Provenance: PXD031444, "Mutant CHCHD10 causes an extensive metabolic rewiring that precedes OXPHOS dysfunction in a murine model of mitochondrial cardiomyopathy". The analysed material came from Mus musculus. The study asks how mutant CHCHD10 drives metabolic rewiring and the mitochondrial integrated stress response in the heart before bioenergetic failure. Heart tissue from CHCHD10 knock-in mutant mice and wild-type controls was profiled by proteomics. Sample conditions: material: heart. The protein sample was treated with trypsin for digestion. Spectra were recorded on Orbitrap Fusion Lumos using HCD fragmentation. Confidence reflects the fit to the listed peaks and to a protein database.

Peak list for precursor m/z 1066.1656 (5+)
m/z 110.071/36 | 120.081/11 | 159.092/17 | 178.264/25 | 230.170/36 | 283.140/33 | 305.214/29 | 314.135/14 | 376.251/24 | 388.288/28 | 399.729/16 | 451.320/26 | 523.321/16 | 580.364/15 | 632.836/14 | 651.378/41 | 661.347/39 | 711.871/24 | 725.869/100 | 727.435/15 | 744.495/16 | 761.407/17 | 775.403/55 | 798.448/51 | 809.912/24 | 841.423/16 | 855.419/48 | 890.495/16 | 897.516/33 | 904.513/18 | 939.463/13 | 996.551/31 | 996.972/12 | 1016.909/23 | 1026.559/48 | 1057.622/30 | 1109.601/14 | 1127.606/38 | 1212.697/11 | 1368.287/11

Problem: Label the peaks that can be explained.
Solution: imm(H) 110.071, imm(F) 120.081, imm(W) 159.092, internal-PAN 283.140, cleaved tag 305.214, internal-PES 314.135, b(1) 376.251, y(1) 451.320, b(2) 523.321, y(2) 580.364, b(8)²⁺ 632.836, b(3) 651.378, b(9)²⁺ 661.347, b(10)²⁺ 725.869, y(3) 727.435, internal-PTIK(+304.21) 744.495, b(11)²⁺ 775.403, b(4) 798.448, b(12)²⁺ 855.419, y(4) 890.495, b(5) 897.516, y(10)²⁺ 904.513, b(14)²⁺ 939.463, y(12)²⁺ 996.551, y(19)³⁺ 1016.909, b(6) 1026.559, b(7)-H2O 1109.601, b(7) 1127.606, y(13)²⁺ 1212.697, y(16)²⁺ 1368.287

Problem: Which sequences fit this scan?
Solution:
1. (+304.21)-AFQFVETHGEVC(+57.02)PANWTPESPTIK(+304.21)PSPTASK(+304.21)EYFEK(+304.21) (99%)